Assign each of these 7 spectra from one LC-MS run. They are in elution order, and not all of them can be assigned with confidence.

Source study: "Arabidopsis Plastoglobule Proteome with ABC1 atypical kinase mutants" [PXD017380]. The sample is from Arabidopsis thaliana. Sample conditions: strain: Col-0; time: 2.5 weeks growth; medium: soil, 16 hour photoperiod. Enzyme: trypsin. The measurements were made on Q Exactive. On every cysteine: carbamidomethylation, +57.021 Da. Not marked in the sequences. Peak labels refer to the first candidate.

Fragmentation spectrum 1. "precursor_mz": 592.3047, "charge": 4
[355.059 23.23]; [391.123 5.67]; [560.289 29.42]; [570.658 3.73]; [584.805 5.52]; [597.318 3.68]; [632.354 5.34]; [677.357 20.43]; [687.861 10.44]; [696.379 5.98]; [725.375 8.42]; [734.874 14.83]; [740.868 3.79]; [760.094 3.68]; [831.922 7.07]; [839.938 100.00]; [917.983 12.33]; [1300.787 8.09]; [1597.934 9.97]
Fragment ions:
725.38	y5
584.81	y10++
677.36	y12++ +GK
734.87	y13++ +D
839.94	y15++ +PI
560.29	y15+++
917.98	y17++ +GV
Candidate: VVDAM[+15.9949]GVPIDGKGALSDHEQRR (prob. 90%)
Chemical formula: C98H164N32O34S

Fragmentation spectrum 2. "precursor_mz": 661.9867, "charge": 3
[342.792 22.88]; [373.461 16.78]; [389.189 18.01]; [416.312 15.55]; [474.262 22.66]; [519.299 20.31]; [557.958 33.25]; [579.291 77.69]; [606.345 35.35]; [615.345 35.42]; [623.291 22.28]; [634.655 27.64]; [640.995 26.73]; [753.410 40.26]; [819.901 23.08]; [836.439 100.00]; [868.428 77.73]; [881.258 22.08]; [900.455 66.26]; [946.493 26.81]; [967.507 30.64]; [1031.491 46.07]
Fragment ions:
606.35	y6
753.41	y7 +F
900.46	y8 +M[+15.9949]
1031.49	y9 +M
819.90	y14++
868.43	y15++ +P
579.29	y15+++
Candidate: M[+15.9949]TPHDKQVMM[+15.9949]FSATLSK (prob. 80%); M[+15.9949]TPHDKQVM[+15.9949]MFSATLSK (prob. 10%)
Too few site-determining ions to place the modification firmly.

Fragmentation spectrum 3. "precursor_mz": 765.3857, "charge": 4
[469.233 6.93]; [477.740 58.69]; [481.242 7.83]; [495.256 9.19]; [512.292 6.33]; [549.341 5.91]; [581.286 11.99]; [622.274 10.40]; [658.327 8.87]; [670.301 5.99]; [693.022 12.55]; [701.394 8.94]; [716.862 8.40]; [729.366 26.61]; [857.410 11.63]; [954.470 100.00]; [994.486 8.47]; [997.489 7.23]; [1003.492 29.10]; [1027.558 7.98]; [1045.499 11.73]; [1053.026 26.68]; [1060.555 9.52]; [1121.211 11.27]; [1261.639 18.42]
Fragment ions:
495.26	y4
658.33	y5 +Y
729.37	y6 +A
857.41	y7 +Q
954.47	y8 +P
477.74	y8++
1045.50	b9
1003.49	b19++
1053.03	b20++ +V
994.49	b19-H2O++
Candidate: IYFKYEGGSPAGSHKPNTAVPQAYYNAK (prob. 90%)
Chemical formula: C141H204N36O41

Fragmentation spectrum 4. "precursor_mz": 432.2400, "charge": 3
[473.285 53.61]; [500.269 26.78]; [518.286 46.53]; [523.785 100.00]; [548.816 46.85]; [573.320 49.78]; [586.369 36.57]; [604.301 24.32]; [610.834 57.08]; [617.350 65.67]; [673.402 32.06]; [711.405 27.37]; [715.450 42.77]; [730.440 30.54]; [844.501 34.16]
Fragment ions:
518.29	y4
617.35	y5 +V
730.44	y6 +L
500.27	y4-H2O
610.83	y10-NH3++
Candidate: GQEHLLVELEK (prob. 90%)
Chemical formula: C57H95N15O19

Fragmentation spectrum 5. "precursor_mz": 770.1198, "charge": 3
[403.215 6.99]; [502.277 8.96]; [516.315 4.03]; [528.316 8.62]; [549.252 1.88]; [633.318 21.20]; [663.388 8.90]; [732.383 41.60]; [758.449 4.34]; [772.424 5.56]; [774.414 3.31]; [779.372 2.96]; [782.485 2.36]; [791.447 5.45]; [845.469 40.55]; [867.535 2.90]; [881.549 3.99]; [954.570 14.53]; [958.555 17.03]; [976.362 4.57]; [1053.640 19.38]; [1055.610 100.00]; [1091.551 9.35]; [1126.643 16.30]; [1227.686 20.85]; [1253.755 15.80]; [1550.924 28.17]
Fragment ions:
502.28	y4
633.32	y5 +M
732.38	y6 +V
845.47	y7 +I
958.56	y8 +L
1055.61	y9 +P
528.32	y9++
1126.64	y10 +A
1227.69	y11 +T
1550.92	y14 +PLI
758.45	b7
1253.76	b12
Candidate: TVVSDKKPLITAPLIVMVNNR (prob. 90%)
Chemical formula: C103H182N28O29S

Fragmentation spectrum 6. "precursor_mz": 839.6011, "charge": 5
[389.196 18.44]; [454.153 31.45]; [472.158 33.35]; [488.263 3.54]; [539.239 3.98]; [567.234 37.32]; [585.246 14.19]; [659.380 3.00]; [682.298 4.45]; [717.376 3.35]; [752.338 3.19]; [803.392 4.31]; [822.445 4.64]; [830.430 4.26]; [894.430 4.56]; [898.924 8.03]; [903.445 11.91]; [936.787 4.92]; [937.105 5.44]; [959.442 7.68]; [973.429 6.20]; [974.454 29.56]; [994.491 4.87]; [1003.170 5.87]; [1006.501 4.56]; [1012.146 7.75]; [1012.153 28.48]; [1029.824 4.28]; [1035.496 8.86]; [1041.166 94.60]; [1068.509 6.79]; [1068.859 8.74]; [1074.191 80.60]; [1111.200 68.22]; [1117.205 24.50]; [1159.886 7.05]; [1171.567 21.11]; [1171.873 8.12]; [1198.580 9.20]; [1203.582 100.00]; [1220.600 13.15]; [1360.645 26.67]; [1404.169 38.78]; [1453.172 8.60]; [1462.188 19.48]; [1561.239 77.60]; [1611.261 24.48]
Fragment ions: none
Candidate: no reliable match

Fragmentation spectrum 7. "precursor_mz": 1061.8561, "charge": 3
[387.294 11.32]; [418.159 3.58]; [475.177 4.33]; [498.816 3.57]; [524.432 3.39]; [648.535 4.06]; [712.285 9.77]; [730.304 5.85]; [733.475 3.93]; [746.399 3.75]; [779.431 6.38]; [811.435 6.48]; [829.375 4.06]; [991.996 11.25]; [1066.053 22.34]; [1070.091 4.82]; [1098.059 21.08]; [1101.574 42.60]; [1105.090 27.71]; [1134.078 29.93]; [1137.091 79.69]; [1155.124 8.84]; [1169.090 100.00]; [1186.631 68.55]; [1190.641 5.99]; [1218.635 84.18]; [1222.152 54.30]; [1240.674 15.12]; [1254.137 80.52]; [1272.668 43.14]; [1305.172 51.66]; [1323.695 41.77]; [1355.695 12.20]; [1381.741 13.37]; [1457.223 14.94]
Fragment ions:
746.40	y12++
1098.06	y18++
1169.09	y20++ +AA
1218.64	y21++ +V
1254.14	y22++ +A
475.18	b5
1190.64	y10-NH3
1066.05	y18-CH4SO++
1137.09	y20-CH4SO++
1186.63	y21-CH4SO++
730.30	b8-H2O
829.38	b9-H2O
418.16	internal TNSD
Candidate: GTNSDTTAVAANVVM[+15.9949]DERQM[+15.9949]NALFLDLVR (prob. 60%)